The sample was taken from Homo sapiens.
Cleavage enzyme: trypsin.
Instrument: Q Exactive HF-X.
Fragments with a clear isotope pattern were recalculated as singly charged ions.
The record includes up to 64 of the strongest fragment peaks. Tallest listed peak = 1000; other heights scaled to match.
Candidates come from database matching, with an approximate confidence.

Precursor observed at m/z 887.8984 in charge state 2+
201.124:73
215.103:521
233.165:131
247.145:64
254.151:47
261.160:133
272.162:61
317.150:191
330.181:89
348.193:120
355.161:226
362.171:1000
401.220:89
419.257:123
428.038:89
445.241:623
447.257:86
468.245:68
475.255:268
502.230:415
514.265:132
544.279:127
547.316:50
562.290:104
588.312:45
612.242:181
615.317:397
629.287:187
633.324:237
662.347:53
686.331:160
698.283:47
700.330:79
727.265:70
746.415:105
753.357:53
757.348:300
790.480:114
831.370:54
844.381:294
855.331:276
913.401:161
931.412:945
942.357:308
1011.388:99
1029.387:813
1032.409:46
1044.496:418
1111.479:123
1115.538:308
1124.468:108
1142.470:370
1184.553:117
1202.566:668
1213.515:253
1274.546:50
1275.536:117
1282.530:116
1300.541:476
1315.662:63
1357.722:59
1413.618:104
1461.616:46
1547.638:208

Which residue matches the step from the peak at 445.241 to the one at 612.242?
The gap amounts to 167.001; the matching residue is serine (S) with phosphorylation at residue mass 166.998.

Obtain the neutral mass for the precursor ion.
1773.782 Da, calculated as (m/z − 1.00728) × 2.

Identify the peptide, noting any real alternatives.
DVFLSAISSGADS(ph)PNSK
Reliability: very likely, 95%
Also possible: none found

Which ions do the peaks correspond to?
201.12 = internal LS | 215.10 = b2 | 233.17 = internal FL-CO | 247.15 = internal VF | 254.15 = internal LSA-H2O | 261.16 = internal FL | 272.16 = internal LSA | 330.18 = y3-H2O | 348.19 = internal FLS | 362.17 = b3 | 445.24 = y4 | 447.26 = a4 | 475.26 = b4 | 514.27 = y5-H3PO4 | 544.28 = b5-H2O | 562.29 = b5 | 612.24 = y5 | 615.32 = b6-H2O | 629.29 = y6-H3PO4 | 633.32 = b6 | 700.33 = y7-H3PO4 | 727.27 = y6 | 746.42 = b7 | 757.35 = y8-H3PO4 | 844.38 = y9-H3PO4 | 855.33 = y8 | 931.41 = y10-H3PO4 | 942.36 = y9 | 1011.39 = y10-H2O | 1029.39 = y10 | 1044.50 = y11-H3PO4 | 1115.54 = y12-H3PO4 | 1124.47 = y11-H2O | 1142.47 = y11 | 1202.57 = y13-H3PO4 | 1213.52 = y12 | 1282.53 = y13-H2O | 1300.54 = y13 | 1315.66 = y14-H3PO4 | 1413.62 = y14